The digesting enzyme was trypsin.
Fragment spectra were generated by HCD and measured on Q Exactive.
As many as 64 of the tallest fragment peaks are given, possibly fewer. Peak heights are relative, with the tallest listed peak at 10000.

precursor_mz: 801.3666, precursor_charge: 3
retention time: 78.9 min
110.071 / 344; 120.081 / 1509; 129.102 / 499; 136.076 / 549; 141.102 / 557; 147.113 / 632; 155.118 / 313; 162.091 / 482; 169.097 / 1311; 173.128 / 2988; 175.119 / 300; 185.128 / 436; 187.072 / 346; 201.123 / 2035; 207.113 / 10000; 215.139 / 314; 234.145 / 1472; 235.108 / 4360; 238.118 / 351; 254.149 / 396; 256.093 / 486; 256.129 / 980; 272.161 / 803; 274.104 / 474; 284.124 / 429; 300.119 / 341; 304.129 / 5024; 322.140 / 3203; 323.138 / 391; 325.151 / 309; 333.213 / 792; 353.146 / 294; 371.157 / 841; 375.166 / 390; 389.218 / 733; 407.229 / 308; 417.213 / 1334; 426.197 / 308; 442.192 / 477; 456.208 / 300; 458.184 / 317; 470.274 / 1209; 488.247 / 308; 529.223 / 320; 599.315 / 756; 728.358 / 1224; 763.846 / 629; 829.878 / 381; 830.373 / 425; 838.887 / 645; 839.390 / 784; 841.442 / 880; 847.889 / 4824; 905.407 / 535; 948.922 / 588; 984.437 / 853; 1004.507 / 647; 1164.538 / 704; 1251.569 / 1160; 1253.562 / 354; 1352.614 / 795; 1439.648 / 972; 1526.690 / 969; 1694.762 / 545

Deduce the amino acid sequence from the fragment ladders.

The precursor, m/z 801.3666 with charge state 3+, has neutral mass 2401.078 Da.

In the y series, reading runs from the C-terminus and begins at water plus a proton (19.018):
y1 147.113: +128.095 = K
y2 234.145: +87.032 = S
y3 333.213: +99.068 = V
y4 470.274: +137.061 = H
y5 599.315: +129.041 = E
y6 728.358: +129.043 = E
y7 841.442: +113.084 = L/I
y8 1004.507: +163.065 = Y
y9 1164.538: +160.031 = C(+57.02)
y10 1251.569: +87.031 = S
y11 1352.614: +101.045 = T
y12 1439.648: +87.034 = S
y13 1526.690: +87.042 = S
y15 1694.762: +168.072 = perhaps A + P (order unknown)
Going from the last y ion to the whole peptide (MH+): 707.32 = residues not identified by this step

The b series goes from the N-terminus, and its starting value is a proton (1.007):
b2 235.108: +234.101 = perhaps A + Y, or F + S, or H + P (order unknown)
b3 322.140: +87.032 = S

b 322.140 plus y 1694.762 differs from the neutral mass plus two protons by 386.19 = residues not identified by this step

The steps fix [234.101 Da]S[386.19 Da][168.072 Da]SSTSC(cam)YLEEHVSK, where a mass stands for residues that they leave open. Mass does not tell L from I, so L stands for either.

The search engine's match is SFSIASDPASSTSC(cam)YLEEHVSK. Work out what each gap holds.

234.101 Da is SF, whose residues add up to 234.100.
386.19 Da is IASD, whose residues add up to 386.180.
168.072 Da is PA, whose residues add up to 168.090.
The peptide's calculated mass is 2401.074 Da.

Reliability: 99%
Ion assignments:
147.113  y1 +K
234.145  y2 +S
333.213  y3 +V
470.274  y4 +H
599.315  y5 +E
728.358  y6 +E
841.442  y7 +L
1004.507  y8 +Y
1164.538  y9 +C(cam)
1251.569  y10 +S
1352.614  y11 +T
1439.648  y12 +S
1526.690  y13 +S
763.846  y13 2+
1694.762  y15 +PA
847.889  y15 2+
905.407  y16 2+ +D
948.922  y17 2+ +S
984.437  y18 2+ +A
235.108  b2 +SF
322.140  b3 +S
129.102  y1-H2O
838.887  y15-H2O 2+
304.129  b3-H2O
417.213  b4-H2O
488.247  b5-H2O
207.113  a2
141.102  int(PA-CO)
169.097  int(PA)
173.128  int(SI-CO)
185.128  int(IA)
201.123  int(SI)
238.118  int(PAS-H2O)
254.149  int(SIA-H2O)
256.093  int(ASD-H2O)
256.129  int(PAS)
272.161  int(SIA)
274.104  int(ASD)
284.124  int(DPA)
300.119  int(SDP)
371.157  int(ASDP)
110.071  imm. H
120.081  imm. F
136.076  imm. Y
839.390  y15-H2O 2+ iso1